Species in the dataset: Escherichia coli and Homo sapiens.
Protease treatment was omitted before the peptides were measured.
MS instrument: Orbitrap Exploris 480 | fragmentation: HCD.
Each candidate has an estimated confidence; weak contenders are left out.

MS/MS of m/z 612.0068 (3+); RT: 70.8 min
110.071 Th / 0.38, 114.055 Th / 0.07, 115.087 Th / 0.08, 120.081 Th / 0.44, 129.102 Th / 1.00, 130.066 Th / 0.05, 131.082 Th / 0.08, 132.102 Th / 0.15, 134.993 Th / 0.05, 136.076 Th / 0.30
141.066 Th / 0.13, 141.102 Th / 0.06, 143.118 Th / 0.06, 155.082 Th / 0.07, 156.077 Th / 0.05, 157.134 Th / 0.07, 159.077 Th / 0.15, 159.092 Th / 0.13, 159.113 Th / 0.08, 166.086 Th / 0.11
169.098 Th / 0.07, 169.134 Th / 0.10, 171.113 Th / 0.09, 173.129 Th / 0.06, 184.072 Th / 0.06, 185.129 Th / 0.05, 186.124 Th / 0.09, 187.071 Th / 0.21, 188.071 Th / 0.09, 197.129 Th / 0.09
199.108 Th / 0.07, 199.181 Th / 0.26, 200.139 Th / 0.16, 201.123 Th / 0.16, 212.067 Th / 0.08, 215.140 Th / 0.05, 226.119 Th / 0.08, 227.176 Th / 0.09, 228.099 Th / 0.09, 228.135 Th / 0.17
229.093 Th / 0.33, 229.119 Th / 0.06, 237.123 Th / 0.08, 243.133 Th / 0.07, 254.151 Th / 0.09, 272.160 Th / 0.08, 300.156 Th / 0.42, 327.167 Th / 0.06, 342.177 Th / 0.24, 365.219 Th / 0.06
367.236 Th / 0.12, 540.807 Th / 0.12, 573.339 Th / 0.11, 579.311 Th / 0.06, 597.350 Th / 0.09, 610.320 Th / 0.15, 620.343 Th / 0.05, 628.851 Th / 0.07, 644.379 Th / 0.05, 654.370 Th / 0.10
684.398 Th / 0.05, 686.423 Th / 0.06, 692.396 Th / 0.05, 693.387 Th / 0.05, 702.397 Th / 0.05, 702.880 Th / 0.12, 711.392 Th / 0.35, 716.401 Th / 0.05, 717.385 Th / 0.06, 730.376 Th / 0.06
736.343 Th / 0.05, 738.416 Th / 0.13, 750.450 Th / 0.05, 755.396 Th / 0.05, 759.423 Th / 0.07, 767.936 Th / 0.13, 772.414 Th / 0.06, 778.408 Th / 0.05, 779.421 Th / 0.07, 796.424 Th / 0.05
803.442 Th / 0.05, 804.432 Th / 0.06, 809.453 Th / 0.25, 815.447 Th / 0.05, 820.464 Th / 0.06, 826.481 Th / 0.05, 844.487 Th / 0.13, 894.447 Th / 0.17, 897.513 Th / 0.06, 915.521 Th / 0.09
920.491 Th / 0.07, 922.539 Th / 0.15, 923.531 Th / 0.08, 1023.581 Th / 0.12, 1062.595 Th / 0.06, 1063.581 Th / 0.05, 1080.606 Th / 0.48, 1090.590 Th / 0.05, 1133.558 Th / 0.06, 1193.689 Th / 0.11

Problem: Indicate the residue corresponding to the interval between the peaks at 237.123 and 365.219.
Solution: The match is lysine (K): gap 128.096, residue mass 128.095.

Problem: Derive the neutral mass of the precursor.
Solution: The expression (m/z − 1.00728) × 3 evaluates to 1832.999 Da.

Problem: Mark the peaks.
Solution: y1 at 166.086, y2 at 237.123, y3 at 365.219, y6 at 610.320, y7 at 738.416, y8 at 809.453, y9 at 922.539, y10 at 1023.581, y11 at 1080.606, y11++ at 540.807, y12 at 1193.689, y12++ at 597.350, y13++ at 654.370, y14++ at 711.392, y15++ at 767.936, b2 at 187.071, b3 at 300.156, y11-H2O at 1062.595, y11-NH3 at 1063.581, y14-NH3++ at 702.880, y15-NH3++ at 759.423, a2 at 159.077, a3 at 272.160, int INN at 342.177, immonium F at 120.081

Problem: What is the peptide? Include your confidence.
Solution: ADLINNLGTIAKSGTKAF - 0.99

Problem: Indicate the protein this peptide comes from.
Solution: Heat shock protein HSP 90-alpha A2 (HSP90AA2P, Q14568, Homo sapiens), residues 101 to 118; number of other genes with the same peptide: 2.

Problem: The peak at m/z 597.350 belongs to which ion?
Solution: The ion y12++ accounts for m/z 597.350: the last 12 residues (LGTIAKSGTKAF), charge 2+.

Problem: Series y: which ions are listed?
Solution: y1, y2, y3, y6, y7, y8, y9, y10, y11, y12, y13, y14 and y15.